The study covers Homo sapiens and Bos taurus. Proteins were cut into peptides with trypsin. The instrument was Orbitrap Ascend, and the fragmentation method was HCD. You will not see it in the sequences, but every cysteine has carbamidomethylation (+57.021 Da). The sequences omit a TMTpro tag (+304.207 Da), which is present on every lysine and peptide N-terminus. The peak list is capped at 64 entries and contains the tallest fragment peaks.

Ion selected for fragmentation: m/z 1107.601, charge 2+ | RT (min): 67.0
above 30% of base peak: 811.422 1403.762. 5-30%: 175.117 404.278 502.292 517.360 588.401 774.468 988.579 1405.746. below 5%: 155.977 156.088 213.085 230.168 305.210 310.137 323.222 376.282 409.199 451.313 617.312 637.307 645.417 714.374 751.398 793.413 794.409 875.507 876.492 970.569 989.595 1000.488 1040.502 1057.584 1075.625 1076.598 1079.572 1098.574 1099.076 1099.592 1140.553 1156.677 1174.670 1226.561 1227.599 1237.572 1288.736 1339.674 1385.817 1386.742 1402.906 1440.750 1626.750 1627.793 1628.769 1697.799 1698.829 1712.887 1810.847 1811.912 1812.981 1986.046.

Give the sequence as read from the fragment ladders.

A neutral mass of 2213.187 Da follows from the precursor at m/z 1107.601 with charge 2+.

In the y series, reading runs from the C-terminus and begins at water plus a proton (19.018):
y1 175.117: +156.099 = R
y ion 502.292: +327.175 = a gap of unknown composition
y ion 617.312: +115.020 = D
y ion 714.374: +97.062 = P
y ion 811.422: +97.048 = P
y ion 1040.502: +229.080 = a gap consistent with D + N
y ion 1339.674: +299.172 = a gap consistent with L/I + W
What remains between the final y ion and the whole peptide (MH+)? 874.52 = a gap of unknown composition

b fragments, read from the N-terminus, starting with one proton (1.007):
b1 404.278: +403.271 = V with the terminal +304.21
b2 517.360: +113.082 = L/I
b3 588.401: +71.041 = A
b4 645.417: +57.016 = G
b5 774.468: +129.051 = E
b6 875.507: +101.039 = T
b7 988.579: +113.072 = L/I
b8 1075.625: +87.046 = S
b10 1288.736: +213.111 = a gap consistent with G + R, or N + V
b11 1403.762: +115.026 = D
b ion 1712.887: +309.125 = a gap of unknown composition

From b 1075.625, y 1040.502 and the neutral mass: 99.08 = V
From b 1288.736, y 1040.502 and the neutral mass: 114.04 = N

These steps get as far as VLAGETLSVNDPPD[gap 327.175]R, leaving the gaps open. Each L may be isoleucine.

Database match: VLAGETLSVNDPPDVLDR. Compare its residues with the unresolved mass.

327.175: VLD, 327.179 by calculation
Peptide mass: 2213.186 Da (calculated).

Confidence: 90%
Annotated peaks:
- y1, 175.117
- y4, 502.292
- y5, 617.312
- y6, 714.374
- y7, 811.422
- y9, 1040.502
- y12, 1339.674
- y13, 1440.750
- y16, 1697.799
- b1, 404.278
- b2, 517.360
- b3, 588.401
- b4, 645.417
- b5, 774.468
- b6, 875.507
- b7, 988.579
- b8, 1075.625
- b9, 1174.670
- b10, 1288.736
- b11, 1403.762
- b14, 1712.887
- y7-H2O, 793.413
- y7-NH3, 794.409
- b7-H2O, 970.569
- b9-H2O, 1156.677
- b11-NH3, 1386.742
- a1, 376.282
- prec-H2O^2+, 1098.574
- prec-NH3^2+, 1099.076
- internal DP, 213.085
- internal DPP, 310.137
- whole tag, 305.210